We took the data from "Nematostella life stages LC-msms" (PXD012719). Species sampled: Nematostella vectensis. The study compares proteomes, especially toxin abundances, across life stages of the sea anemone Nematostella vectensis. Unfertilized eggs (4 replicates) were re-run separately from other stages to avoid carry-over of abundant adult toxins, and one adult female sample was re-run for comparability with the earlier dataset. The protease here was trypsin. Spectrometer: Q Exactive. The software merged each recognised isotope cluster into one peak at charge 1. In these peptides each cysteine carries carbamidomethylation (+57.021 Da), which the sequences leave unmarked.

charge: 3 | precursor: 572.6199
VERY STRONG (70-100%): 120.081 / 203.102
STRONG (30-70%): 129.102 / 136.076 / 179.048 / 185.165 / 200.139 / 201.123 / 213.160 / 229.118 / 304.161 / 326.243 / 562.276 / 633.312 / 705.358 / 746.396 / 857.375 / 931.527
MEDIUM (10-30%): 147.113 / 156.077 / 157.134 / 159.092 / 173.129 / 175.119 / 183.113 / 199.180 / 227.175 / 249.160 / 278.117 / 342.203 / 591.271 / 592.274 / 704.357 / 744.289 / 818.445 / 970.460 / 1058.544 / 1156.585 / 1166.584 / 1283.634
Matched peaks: 175.119 -> y1 +R | 562.276 -> y4 +NSW | 633.312 -> y5 +A | 746.396 -> y6 +I | 744.289 -> b6 | 857.375 -> b7 +L | 970.460 -> b8 +I | 136.076 -> imm. Y | 159.092 -> imm. W
Peptide: EAHNEYLIIANSWR (fairly confident)
Chemical formula: C77H114N22O23
Precursor error: -2.8 ppm
Backbone bonds with an ion: 6 of 13
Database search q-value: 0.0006
Species: Nematostella vectensis